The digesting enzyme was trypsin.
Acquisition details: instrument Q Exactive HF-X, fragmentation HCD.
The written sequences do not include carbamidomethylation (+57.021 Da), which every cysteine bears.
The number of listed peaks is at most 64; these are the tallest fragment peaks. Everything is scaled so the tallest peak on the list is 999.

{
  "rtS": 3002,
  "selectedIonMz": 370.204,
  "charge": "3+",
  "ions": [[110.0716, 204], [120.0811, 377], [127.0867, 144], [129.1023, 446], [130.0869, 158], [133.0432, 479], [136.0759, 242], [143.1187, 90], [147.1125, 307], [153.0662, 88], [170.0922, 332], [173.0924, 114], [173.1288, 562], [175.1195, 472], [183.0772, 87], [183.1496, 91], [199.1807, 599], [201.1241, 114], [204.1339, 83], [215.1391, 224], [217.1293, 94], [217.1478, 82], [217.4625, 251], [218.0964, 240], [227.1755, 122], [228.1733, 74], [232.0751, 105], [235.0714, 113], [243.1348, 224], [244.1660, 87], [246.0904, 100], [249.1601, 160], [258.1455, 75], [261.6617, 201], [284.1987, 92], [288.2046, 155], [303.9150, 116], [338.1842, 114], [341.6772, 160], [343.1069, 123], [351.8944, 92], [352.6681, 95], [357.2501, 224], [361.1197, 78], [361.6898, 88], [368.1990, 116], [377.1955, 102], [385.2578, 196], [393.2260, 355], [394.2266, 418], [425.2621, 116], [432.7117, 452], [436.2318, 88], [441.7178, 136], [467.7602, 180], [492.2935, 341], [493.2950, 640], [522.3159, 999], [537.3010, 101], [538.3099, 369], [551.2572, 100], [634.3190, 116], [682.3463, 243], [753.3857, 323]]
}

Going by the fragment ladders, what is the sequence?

The 3+ precursor at m/z 370.204 corresponds to a neutral mass of 1107.590 Da.

Reading the y ions from the C-terminus, with water plus a proton (19.018) as the start:
y1 175.1195: +156.1017 = R
y2 288.2046: +113.0851 = L/I
y3 425.2621: +137.0575 = H
y4 522.3159: +97.0538 = P
y5 682.3463: +160.0304 = C(+57.02)
y6 753.3857: +71.0394 = A
How far from the last y ion to MH+? 355.21 = unidentified residues

Putting the steps together: [355.21]ACPHLR. This is not a full sequence. Mass does not tell L from I, so L stands for either.

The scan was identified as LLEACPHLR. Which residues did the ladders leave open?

The gap of 355.21 is LLE, calculated 355.211.
Peptide mass: 1107.586 Da (calculated).

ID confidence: 99%
Matched peaks: [(522.3159, "y4"), (199.1807, "a2"), (133.0432, "Imm-C(cam)"), (175.1195, "y1"), (432.7117, "y7-H2O^2"), (753.3857, "y6"), (682.3463, "y5"), (110.0716, "Imm-H"), (261.6617, "y4^2"), (341.6772, "y5^2"), (288.2046, "y2"), (441.7178, "y7^2"), (343.1069, "internal-EAC-H2O"), (227.1755, "b2"), (425.2621, "y3"), (377.1955, "y6^2"), (361.1197, "internal-EAC")]